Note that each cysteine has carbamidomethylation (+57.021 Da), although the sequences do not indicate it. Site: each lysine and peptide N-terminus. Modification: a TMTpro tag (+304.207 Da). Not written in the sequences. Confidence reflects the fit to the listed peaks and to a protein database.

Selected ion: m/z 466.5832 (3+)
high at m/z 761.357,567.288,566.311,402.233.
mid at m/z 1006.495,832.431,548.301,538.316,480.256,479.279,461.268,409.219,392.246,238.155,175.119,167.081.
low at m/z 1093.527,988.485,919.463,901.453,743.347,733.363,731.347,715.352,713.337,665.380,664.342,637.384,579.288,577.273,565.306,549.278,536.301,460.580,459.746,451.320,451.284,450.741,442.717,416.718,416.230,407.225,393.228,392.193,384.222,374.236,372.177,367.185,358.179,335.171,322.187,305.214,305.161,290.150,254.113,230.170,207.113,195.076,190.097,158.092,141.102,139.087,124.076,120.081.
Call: SSSVS[Dehydrated]PSASFR
Match confidence: good, 90%
Competing matches: -
PTMs: dehydration on S5
Calculated mass: 1396.7271 Da
Precursor mass error: +0.5 ppm
Explained intensity: 67%
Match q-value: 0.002
Protein's organism: Homo sapiens
Neutral mass: 1396.728 Da
Peak annotations:
m/z 567.288: y5
m/z 566.311: b3
m/z 479.279: b2
m/z 167.081: int S[Dehydrated]P
m/z 480.256: y4
m/z 175.119: y1
m/z 832.431: y8
m/z 538.316: a3
m/z 392.246: b1
m/z 548.301: b3-H2O
m/z 461.268: b2-H2O
m/z 409.219: y3
m/z 1006.495: y10
m/z 919.463: y9
m/z 120.081: immonium F
m/z 158.092: y1-NH3
m/z 305.161: y2-NH3
m/z 139.087: int S[Dehydrated]P-CO
m/z 451.284: a2
m/z 392.193: y3-NH3
m/z 367.185: y7++
m/z 664.342: y6
m/z 549.278: y5-H2O
m/z 416.718: y8++
m/z 460.580: parent-H2O+++
m/z 305.214: cleaved tag
m/z 322.187: y2
m/z 715.352: y7-H2O
m/z 665.380: b4
m/z 733.363: y7
m/z 254.113: int S[Dehydrated]PS
m/z 901.453: y9-H2O
m/z 988.485: y10-H2O
m/z 637.384: a4
m/z 358.179: y7-H2O++

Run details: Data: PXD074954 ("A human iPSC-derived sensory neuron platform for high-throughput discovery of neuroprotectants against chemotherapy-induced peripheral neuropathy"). Origin (species): Homo sapiens. Experimental condition: run type: fraction series; extract: Fe-NTA phosphopeptide enrichment; fraction: 23. Proteolysis was carried out with trypsin. Acquisition details: instrument Orbitrap Ascend, fragmentation HCD.